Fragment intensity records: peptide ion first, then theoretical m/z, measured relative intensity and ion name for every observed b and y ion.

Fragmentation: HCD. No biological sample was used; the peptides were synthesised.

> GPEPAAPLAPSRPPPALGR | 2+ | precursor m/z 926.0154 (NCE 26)
mz:155.0815 I:2 assignment:b2
mz:175.1190 I:7 assignment:y1
mz:523.2511 I:10 assignment:b6
mz:664.8935 I:6 assignment:y13^2
mz:700.4120 I:4 assignment:y14^2
mz:707.4199 I:16 assignment:y7
mz:733.3879 I:3 assignment:b8
mz:784.4570 I:100 assignment:y16^2
mz:804.4250 I:2 assignment:b9
mz:848.9783 I:12 assignment:y17^2
mz:1047.6058 I:3 assignment:y10
mz:1144.6110 I:8 assignment:b12
mz:1328.7798 I:6 assignment:y13

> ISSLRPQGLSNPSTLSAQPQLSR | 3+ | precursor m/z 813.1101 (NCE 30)
mz:175.1190 I:6 assignment:y1
mz:201.1234 I:8 assignment:b2
mz:262.1510 I:10 assignment:y2
mz:288.1554 I:1 assignment:b3
mz:300.6768 I:11 assignment:y5^2
mz:364.7061 I:1 assignment:y6^2
mz:375.2350 I:6 assignment:y3
mz:400.2247 I:2 assignment:y7^2
mz:401.2395 I:1 assignment:b4
mz:420.2403 I:2 assignment:b8^2
mz:443.7407 I:1 assignment:y8^2
mz:476.7823 I:5 assignment:b9^2
mz:500.2827 I:1 assignment:y9^2
mz:503.2936 I:4 assignment:y4
mz:520.2984 I:3 assignment:b10^2
mz:550.8066 I:1 assignment:y10^2
mz:557.3406 I:15 assignment:b5
mz:577.3198 I:13 assignment:b11^2
mz:600.3464 I:100 assignment:y5
mz:625.8462 I:7 assignment:b12^2
mz:642.8489 I:13 assignment:y12^2
mz:669.3622 I:5 assignment:b13^2
mz:719.8860 I:4 assignment:b14^2
mz:728.4050 I:33 assignment:y6
mz:776.4281 I:2 assignment:b15^2
mz:782.4519 I:6 assignment:b7
mz:799.4421 I:41 assignment:y7
mz:819.9441 I:2 assignment:b16^2
mz:828.4392 I:1 assignment:y16^2
mz:839.4734 I:8 assignment:b8
mz:855.4626 I:1 assignment:b17^2
mz:886.4741 I:73 assignment:y8
mz:919.4919 I:1 assignment:b18^2
mz:940.9949 I:1 assignment:y18^2
mz:952.5574 I:10 assignment:b9
mz:999.5582 I:25 assignment:y9
mz:1019.0454 I:1 assignment:y19^2
mz:1039.5895 I:11 assignment:b10
mz:1100.6058 I:21 assignment:y10
mz:1119.1035 I:2 assignment:y21^2
mz:1153.6324 I:48 assignment:b11
mz:1162.6195 I:3 assignment:y22^2
mz:1187.6378 I:8 assignment:y11
mz:1250.6852 I:1 assignment:b12
mz:1284.6907 I:11 assignment:y12
mz:1337.7172 I:3 assignment:b13
mz:1438.7649 I:3 assignment:b14
mz:1485.7656 I:1 assignment:y14
mz:1551.8489 I:1 assignment:b15

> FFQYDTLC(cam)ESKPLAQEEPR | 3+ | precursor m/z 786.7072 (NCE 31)
mz:175.1190 I:3 assignment:y1
mz:272.1717 I:35 assignment:y2
mz:295.1441 I:22 assignment:b2
mz:401.2143 I:6 assignment:y3
mz:423.2027 I:14 assignment:b3
mz:470.2484 I:10 assignment:y8^2
mz:530.2569 I:5 assignment:y4
mz:534.2958 I:3 assignment:y9^2
mz:577.8118 I:3 assignment:y10^2
mz:642.3331 I:4 assignment:y11^2
mz:658.3155 I:11 assignment:y5
mz:722.3484 I:25 assignment:y12^2
mz:729.3526 I:16 assignment:y6
mz:778.8905 I:13 assignment:y13^2
mz:829.4143 I:24 assignment:y14^2
mz:842.4366 I:6 assignment:y7
mz:886.9278 I:31 assignment:y15^2
mz:939.4894 I:100 assignment:y8
mz:968.4595 I:56 assignment:y16^2
mz:979.4537 I:2 assignment:b16^2
mz:1032.4888 I:24 assignment:y17^2
mz:1067.5844 I:11 assignment:y9
mz:1106.0229 I:7 assignment:y18^2
mz:1154.6165 I:19 assignment:y10
mz:1283.6591 I:11 assignment:y11
mz:1443.6897 I:14 assignment:y12
mz:1556.7737 I:3 assignment:y13

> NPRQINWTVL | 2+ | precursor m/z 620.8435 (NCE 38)
mz:132.1019 I:10 assignment:y1
mz:212.1030 I:2 assignment:b2
mz:231.1703 I:20 assignment:y2
mz:305.1770 I:6 assignment:b5^2
mz:362.1985 I:10 assignment:b6^2
mz:368.2041 I:14 assignment:b3
mz:455.2381 I:6 assignment:b7^2
mz:496.2627 I:16 assignment:b4
mz:505.7620 I:2 assignment:b8^2
mz:609.3467 I:36 assignment:b5
mz:723.3896 I:100 assignment:b6
mz:909.4689 I:23 assignment:b7
mz:1010.5167 I:25 assignment:b8
mz:1109.5851 I:2 assignment:b9